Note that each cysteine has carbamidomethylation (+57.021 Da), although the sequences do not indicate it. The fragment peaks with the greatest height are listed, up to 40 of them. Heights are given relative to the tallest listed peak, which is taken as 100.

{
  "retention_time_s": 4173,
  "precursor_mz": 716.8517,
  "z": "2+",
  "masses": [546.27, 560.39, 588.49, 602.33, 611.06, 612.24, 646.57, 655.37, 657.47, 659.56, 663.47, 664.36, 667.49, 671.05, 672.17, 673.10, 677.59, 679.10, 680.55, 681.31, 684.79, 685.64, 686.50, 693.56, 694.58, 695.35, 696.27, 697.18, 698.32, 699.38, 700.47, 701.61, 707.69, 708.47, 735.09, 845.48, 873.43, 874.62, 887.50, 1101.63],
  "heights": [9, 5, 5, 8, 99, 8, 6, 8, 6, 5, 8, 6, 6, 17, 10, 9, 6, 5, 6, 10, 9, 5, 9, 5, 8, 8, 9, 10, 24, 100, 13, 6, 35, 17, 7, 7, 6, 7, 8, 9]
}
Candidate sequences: {"[+27.9949]-LAPDYDALDVANK": 0.85, "another sequence or form": 0.15}
Chemical formula: C63H97N15O23 | Calculated mass: 1431.6882 Da | Explained intensity: 34% | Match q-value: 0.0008 | Organism: Homo sapiens | Precursor neutral mass: 1431.689 Da
Fragment ions:
546.27: y_5
560.39: a_5
588.49: b_5
611.06: y_11(2+)
646.57: y_12(2+)
659.56: y_6
707.69: precursor-18(2+)
845.48: y_8
887.50: b_8
1101.63: b_10

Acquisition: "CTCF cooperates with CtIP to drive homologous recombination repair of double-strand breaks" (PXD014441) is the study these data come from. Derived from Homo sapiens. Experimental condition: strain: HEK293T; material: cells; genotype: transient expression of SFB-tagged CTCF; treatment: untreated; dose: 0 Gy; extract: SFB tandem affinity pull-down (streptavidin, S-protein), in-gel trypsin digest. The digestion used trypsin. The instrument was Orbitrap Fusion Lumos, and the fragmentation method was CID. Fragment masses are of low resolution, good to about 0.5 m/z.